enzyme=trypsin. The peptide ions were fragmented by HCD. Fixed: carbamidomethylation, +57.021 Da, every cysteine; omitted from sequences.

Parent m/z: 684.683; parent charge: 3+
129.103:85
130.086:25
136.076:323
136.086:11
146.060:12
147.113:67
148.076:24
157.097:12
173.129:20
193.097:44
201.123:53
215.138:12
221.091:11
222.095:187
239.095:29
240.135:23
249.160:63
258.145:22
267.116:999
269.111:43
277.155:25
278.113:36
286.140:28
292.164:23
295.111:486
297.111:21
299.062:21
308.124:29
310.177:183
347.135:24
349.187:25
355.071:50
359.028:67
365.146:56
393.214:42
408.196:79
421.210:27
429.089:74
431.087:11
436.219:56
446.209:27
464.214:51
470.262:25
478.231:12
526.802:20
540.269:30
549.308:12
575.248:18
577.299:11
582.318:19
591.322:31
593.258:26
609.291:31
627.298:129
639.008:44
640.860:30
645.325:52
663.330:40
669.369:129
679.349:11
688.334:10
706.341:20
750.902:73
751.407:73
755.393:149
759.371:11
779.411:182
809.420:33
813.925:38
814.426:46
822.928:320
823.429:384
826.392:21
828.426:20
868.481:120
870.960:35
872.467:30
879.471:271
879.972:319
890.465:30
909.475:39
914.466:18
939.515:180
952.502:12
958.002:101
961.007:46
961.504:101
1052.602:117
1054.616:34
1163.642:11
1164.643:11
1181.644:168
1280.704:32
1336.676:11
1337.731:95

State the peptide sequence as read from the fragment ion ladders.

From precursor m/z 684.683 and charge 3+, the neutral mass comes to 2051.027 Da.

y series, read from the C-terminus, beginning at water plus a proton (19.018):
y1 147.113: +128.095 = K
y2 310.177: +163.064 = Y
y4 540.269: +230.092 = maybe E + T, or M + V; order not shown
y5 627.298: +87.029 = S
y6 755.393: +128.095 = K
y7 868.481: +113.088 = L/I
y8 939.515: +71.034 = A
y9 1052.602: +113.087 = L/I
y10 1181.644: +129.042 = E
y11 1280.704: +99.060 = V
y12 1337.731: +57.027 = G
From the final y ion to the full peptide (MH+): 714.30 = a gap (residues unknown)

b series from the N-terminal end, starting value H+ (1.007):
b2 295.111: +294.104 = maybe F + M(+15.99), or M + Y; order not shown
b3 408.196: +113.085 = L/I

The complement of y 1337.731 lies 307.11 from b 408.196: maybe C(+57.02) + F; order not shown

Together the steps give [gap 294.104]L[gap 307.11]GVELALKS[gap 230.092]YK, with each open stretch written as its mass. Any L could be I.

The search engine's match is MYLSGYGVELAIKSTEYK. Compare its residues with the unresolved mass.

The gap of 294.104 is MY, calculated 294.104.
The gap of 307.11 is SGY, calculated 307.117.
The gap of 230.092 is TE, calculated 230.090.
Its calculated mass is 2051.029 Da, and the precursor gives 2051.027.

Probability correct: 0.99
Peak annotations: 267.116: a2, 295.111: b2, 823.429: y15^2+ iso1, 136.076: Imm-Y, 822.928: y15^2+, 879.972: y16^2+ iso1, 879.471: y16^2+, 310.177: y2, 779.411: y14^2+, 939.515: y8, 1181.644: y10, 755.393: y6, 627.298: y5, 669.369: y12^2+, 868.481: y7, 1052.602: y9, 961.504: y17^2+ iso1, 1337.731: y12, 129.103: y1-H2O, 408.196: b3, 751.407: y13^2+ iso1, 750.902: y13^2+, 147.113: y1, 249.160: internal YL-CO, 365.146: internal SGYG, 201.123: internal LS, 961.007: y17^2+, 814.426: y15-H2O^2+ iso1, 193.097: internal GY-CO, 813.925: y15-H2O^2+, 278.113: internal GYG, 870.960: y16-NH3^2+, 1280.704: y11, 591.322: y10^2+, 609.291: y5-H2O, 540.269: y4, 640.860: y11^2+, 308.124: internal SGY, 286.140: internal GVE, 421.210: y3-H2O, 130.086: y1-NH3, 470.262: y8^2+, 277.155: internal YL, 292.164: y2-H2O, 240.135: internal LSG-H2O, 258.145: internal LSG, 173.129: internal LS-CO, 526.802: y9^2+, 582.318: y10-H2O^2+, 157.097: internal GV, 1164.643: y10-H2O iso1, 1163.642: y10-H2O, 221.091: internal GY